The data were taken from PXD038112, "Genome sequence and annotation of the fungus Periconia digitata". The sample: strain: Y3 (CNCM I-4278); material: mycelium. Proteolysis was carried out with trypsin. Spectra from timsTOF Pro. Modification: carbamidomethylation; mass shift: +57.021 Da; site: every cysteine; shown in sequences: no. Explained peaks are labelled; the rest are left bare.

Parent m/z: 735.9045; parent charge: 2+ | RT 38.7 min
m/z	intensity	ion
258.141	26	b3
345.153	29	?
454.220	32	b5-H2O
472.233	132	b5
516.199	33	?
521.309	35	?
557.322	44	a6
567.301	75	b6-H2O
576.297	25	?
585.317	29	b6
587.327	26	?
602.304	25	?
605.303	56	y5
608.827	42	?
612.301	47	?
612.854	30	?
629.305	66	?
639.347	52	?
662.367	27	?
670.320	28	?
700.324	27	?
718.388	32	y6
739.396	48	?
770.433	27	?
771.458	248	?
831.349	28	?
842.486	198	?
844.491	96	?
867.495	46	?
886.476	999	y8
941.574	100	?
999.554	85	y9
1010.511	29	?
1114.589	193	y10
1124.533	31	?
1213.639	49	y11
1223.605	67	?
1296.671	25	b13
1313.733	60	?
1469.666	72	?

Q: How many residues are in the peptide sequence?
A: Residue count: 14.

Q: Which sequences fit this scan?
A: GTVVDIPALVEAMR
Match probability: 99%

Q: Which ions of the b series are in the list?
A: b3, b5, b6 and b13.

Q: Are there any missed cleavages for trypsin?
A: No.